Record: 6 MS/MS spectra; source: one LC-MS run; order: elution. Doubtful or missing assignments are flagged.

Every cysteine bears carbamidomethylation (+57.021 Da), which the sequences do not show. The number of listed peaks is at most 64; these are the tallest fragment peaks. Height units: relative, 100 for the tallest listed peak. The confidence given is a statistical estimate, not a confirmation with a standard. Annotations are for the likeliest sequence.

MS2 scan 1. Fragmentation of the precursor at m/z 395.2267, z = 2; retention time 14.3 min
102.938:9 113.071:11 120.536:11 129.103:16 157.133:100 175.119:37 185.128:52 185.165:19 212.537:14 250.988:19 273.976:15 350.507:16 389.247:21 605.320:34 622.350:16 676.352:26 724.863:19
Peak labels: 175.119 y1 +R, 389.247 y3 +IT, 605.320 y5 +SE, 676.352 y6 +A, 185.128 b2 +LA, 157.133 a2
Top hit: LASEITR (confidence 65%)

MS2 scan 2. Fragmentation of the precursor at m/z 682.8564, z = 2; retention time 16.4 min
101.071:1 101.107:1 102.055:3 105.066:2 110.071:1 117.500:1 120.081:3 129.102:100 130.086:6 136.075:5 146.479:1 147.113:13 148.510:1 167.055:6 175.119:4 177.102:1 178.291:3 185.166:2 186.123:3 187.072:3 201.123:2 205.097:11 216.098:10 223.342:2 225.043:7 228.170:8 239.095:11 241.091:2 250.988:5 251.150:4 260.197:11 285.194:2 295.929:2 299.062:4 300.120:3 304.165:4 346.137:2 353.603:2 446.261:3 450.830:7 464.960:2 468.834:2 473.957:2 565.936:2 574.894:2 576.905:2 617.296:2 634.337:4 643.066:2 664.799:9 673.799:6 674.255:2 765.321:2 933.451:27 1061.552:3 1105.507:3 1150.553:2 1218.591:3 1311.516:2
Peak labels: 147.113 y1 +K, 260.197 y2 +L, 446.261 y4 +GE, 634.337 y6 +ST, 933.451 y9 +PSD, 1061.552 y10 +K, 205.097 b2 +FG, 304.165 b3 +V, 1105.507 b11, 1218.591 b12 +L, 129.102 y1-H2O, 130.086 y1-NH3, 177.102 a2, 285.194 int(GVK), 300.120 int(PSD), 101.107 imm K, 102.055 imm E, 120.081 imm F
Top hit: FGVKPSDSTGELK (confidence 99%)
Mass error: -0.1 ppm | Share of listed intensity explained: 59% | Order not shown by the fragments: F1-G2, P5-D7, S8-T9, G10-E11

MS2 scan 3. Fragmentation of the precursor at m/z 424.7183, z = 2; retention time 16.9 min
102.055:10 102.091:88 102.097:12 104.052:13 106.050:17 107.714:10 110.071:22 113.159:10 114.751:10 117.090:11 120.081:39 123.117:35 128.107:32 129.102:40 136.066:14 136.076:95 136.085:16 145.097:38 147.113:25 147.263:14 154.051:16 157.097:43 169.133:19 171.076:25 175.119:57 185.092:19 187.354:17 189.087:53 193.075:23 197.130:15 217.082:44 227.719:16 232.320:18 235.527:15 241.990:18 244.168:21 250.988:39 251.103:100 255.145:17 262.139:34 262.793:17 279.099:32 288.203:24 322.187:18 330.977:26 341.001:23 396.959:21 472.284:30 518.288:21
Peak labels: nothing assigned
Top hit: no confident match

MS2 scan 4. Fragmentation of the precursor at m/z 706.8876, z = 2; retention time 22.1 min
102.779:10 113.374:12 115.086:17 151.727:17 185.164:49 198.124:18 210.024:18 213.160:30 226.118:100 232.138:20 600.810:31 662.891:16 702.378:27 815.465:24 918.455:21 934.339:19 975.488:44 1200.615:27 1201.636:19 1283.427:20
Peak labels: 232.138 y2 +GR, 975.488 y10, 1200.615 y12 +PQ, 600.810 y12++, 213.160 b2 +VL, 185.164 a2
Top hit: VLPQGQGMLSGIGR (confidence 60%)

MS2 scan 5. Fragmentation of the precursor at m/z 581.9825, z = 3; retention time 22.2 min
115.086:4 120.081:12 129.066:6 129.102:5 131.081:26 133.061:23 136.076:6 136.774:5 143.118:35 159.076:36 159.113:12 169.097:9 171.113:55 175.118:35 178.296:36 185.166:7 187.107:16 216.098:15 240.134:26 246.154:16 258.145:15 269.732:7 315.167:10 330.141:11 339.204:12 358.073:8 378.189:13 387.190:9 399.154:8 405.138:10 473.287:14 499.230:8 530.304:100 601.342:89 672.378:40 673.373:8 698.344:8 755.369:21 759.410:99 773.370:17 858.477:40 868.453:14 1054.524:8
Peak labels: 175.118 y1 +R, 246.154 y2 +A, 473.287 y4 +NI, 530.304 y5 +G, 601.342 y6 +A, 672.378 y7 +A, 759.410 y8 +S, 858.477 y9 +V, 171.113 b2 +VA, 258.145 b3 +S, 240.134 b3-H2O, 339.204 b4-H2O, 755.369 b8-H2O, 868.453 b9-H2O, 143.118 a2, 129.066 int(AG), 131.081 int(AS-CO), 159.076 int(AS), 159.113 int(SV-CO), 169.097 int(SV-H2O), 187.107 int(SV), 216.098 int(SQ), 315.167 int(VSQ), 330.141 int(SQN)
Top hit: VASVSQNSLVSAAGNIAR (confidence 99%)
Mass error: -1.1 ppm | Share of listed intensity explained: 79% | Order not shown by the fragments: V1-A2, V4-L9, N15-I16

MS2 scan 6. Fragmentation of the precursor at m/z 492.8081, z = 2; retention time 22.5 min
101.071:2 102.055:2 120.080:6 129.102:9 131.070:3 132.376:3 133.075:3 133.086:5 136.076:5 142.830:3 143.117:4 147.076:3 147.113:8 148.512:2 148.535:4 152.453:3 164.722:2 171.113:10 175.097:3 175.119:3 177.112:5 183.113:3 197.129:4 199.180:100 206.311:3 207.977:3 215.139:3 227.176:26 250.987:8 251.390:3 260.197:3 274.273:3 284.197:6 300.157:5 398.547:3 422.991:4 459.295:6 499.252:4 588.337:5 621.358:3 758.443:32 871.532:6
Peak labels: 147.113 y1 +K, 260.197 y2 +L, 459.295 y4 +AQ, 588.337 y5 +E, 758.443 y7 +GL, 871.532 y8 +L, 227.176 b2 +IL, 284.197 b3 +G, 129.102 y1-H2O, 199.180 a2, 143.117 int(LG-CO), 171.113 int(LG), 300.157 int(GLE), 101.071 imm Q, 102.055 imm E
Top hit: ILGLEAQLK (confidence 99%)
Mass error: +0.1 ppm | Share of listed intensity explained: 70% | Order not shown by the fragments: A6-Q7

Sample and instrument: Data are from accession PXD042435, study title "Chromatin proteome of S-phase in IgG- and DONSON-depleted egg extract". Source species: Xenopus laevis. Replicating chromatin from Xenopus laevis egg extract was isolated in mid S-phase to test the role of DONSON in DNA replication. Extract was immunodepleted with control IgG or DONSON antibodies, and the chromatin proteome was analysed by mass spectrometry after gel fractionation. Sample conditions: material: egg extract replicating chromatin; fraction: band 05. The proteins were cleaved with trypsin. Spectrometer: Orbitrap Fusion Lumos.